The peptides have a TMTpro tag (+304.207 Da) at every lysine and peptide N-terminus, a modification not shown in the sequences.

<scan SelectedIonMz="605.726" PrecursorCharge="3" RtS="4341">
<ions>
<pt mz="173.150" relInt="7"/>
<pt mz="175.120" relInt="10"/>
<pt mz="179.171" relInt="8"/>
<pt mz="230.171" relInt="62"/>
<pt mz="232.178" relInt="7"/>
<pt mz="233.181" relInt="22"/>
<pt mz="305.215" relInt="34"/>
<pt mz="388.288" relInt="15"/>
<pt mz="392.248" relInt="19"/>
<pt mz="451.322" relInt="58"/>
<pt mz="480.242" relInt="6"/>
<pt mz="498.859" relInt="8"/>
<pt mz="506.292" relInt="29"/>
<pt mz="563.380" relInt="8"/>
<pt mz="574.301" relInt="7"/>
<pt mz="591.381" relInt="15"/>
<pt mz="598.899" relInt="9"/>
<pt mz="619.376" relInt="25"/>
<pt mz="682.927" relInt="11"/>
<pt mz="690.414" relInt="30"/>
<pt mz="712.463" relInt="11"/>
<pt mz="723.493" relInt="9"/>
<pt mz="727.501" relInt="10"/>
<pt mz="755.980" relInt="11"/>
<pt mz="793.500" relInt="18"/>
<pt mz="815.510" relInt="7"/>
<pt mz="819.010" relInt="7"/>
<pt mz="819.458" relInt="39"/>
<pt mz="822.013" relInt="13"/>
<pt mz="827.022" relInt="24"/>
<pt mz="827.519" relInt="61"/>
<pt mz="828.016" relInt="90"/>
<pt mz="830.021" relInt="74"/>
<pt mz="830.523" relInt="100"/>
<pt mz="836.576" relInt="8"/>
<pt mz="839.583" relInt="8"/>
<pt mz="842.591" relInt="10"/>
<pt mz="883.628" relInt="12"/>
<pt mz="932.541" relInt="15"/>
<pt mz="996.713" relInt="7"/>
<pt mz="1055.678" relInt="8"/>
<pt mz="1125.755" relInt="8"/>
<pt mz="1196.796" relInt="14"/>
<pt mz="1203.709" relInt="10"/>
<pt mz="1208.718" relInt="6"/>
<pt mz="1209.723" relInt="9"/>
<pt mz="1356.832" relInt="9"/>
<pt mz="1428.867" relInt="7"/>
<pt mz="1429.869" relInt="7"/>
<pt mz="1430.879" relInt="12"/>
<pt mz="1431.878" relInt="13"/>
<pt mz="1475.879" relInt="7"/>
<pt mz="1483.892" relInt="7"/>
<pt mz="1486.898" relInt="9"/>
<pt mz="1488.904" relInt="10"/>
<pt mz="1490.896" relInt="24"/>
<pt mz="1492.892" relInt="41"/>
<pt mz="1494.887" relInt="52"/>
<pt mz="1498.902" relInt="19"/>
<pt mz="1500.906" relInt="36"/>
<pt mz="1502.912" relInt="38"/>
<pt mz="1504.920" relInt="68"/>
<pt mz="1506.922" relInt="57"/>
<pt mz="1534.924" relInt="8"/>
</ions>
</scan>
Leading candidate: SNIAELKK
Assignment confidence: near certain
Modified residues: only the fixed ones
Chemical formula: C63[13C]21H146N14[15N]6O22
Intensity explained: 25%
Bond coverage: 7 of 7
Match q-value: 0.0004
Organism: Mus musculus
Residues the ladder does not order: none
Peak labels: 451.32 is y1, 819.46 is b5, 305.22 is whole tag, 690.41 is b4, 506.29 is b2, 619.38 is b3, 392.25 is b1, 591.38 is a3, 932.54 is b6, 1196.80 is y5, 883.63 is y2, 712.46 is y7++, 682.93 is b7++, 598.90 is y5++, 498.86 is y3++, 1125.76 is y4, 563.38 is y4++, 996.71 is y3

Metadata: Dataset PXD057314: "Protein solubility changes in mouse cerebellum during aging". Source organism: Mus musculus. The study examines how protein solubility in mouse cerebellum changes with age, profiling soluble and insoluble (insolubilome) tissue fractions. Samples were pooled in one 18-plex TMT set, and each run is one basic pH reverse phase fraction of that pooled mix. Protease for the digest: trypsin. The measurements used Orbitrap Exploris 480 as the mass spectrometer and HCD for fragmentation.